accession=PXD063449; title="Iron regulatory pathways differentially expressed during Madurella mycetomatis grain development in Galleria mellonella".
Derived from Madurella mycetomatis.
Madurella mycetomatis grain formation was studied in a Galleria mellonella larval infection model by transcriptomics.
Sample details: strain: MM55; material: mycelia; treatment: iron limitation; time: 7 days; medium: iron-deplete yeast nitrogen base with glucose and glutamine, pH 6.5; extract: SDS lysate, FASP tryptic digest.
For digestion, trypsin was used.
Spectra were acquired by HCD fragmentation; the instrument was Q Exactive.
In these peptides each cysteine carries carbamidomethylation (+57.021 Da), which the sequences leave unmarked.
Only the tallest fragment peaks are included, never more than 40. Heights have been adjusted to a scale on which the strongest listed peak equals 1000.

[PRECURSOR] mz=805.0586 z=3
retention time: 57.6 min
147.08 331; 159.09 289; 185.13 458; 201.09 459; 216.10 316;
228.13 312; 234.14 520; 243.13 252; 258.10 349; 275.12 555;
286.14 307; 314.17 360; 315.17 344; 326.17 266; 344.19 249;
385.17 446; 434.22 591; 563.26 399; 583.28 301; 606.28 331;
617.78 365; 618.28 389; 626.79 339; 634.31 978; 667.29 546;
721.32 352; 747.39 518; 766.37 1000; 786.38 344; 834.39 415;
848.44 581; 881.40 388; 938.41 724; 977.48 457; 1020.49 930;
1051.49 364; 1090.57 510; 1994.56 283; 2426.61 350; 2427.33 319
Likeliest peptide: HHQTYVN[Deamidated]GLNSALETIAEAESK
Reliability: high
Elemental formula: C103H161N29O38; Theoretical neutral mass: 2412.1557 Da; Mass error: -0.7 ppm; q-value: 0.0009; From protein: Superoxide dismutase (MMYC01_204721, A0A175W7X9); Protein positions: 66-87; Species: Madurella mycetomatis; Measured neutral mass: 2412.154 Da
Marked peaks: {"int AL": 185.13, "int AE": 201.09, "int LN": 228.13, "y2": 234.14, "b2": 275.12, "int N[Deamidated]GL": 286.14, "int ALE": 314.17, "int LNS": 315.17, "int LET-H2O": 326.17, "int LET": 344.19, "b3-H2O": 385.17, "y4": 434.22, "y5": 563.26, "b10^2+": 583.28, "b11-H2O^2+": 617.78, "b11-NH3^2+": 618.28, "b11^2+": 626.79, "y6": 634.31, "b5": 667.29, "y7": 747.39, "b6": 766.37, "y8": 848.44, "b7": 881.40, "b8": 938.41, "y9": 977.48, "b9": 1051.49, "y10": 1090.57}